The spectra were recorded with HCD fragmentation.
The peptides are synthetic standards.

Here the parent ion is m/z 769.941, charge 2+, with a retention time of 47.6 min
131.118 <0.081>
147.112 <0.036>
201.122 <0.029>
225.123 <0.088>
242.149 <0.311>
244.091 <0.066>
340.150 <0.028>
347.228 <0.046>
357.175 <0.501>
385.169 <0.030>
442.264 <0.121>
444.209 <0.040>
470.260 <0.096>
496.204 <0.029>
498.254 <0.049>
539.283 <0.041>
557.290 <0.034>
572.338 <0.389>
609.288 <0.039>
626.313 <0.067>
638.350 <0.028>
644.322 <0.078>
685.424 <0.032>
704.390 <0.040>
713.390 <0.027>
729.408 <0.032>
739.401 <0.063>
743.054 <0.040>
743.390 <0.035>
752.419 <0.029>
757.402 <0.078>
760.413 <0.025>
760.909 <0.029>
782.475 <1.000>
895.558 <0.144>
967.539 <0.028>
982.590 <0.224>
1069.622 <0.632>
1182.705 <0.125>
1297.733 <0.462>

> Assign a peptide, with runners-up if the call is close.
LQDISSLPLPQSLK - 99%

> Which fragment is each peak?
y1+ = 147.112; int IS = 201.122; b2-NH3+ = 225.123; b2+ = 242.149; int QD = 244.091; b3-NH3+ = 340.150; y3+ = 347.228; b3+ = 357.175; a4+ = 442.264; int QDIS = 444.209; b4+ = 470.260; b5-H2O+ = 539.283; b5+ = 557.290; y5+ = 572.338; b6-H2O+ = 626.313; b6+ = 644.322; y6+ = 685.424; y13-H2O++ = 704.390; a7+ = 729.408; b7-H2O+ = 739.401; b7+ = 757.402; y7+ = 782.475; y8+ = 895.558; b9+ = 967.539; y9+ = 982.590; y10+ = 1069.622; y11+ = 1182.705; y12+ = 1297.733

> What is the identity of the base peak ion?
m/z 782.475: y7+, the last 7 residues (PLPQSLK), charge 1+.

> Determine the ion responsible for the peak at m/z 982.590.
The peak at m/z 982.590 is the ion y9+, which here means the last 9 residues (SLPLPQSLK), charge 1+.

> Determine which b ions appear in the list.
b2, b3, b4, b5, b6, b7 and b9.

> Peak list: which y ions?
y1, y3, y5, y6, y7, y8, y9, y10, y11 and y12.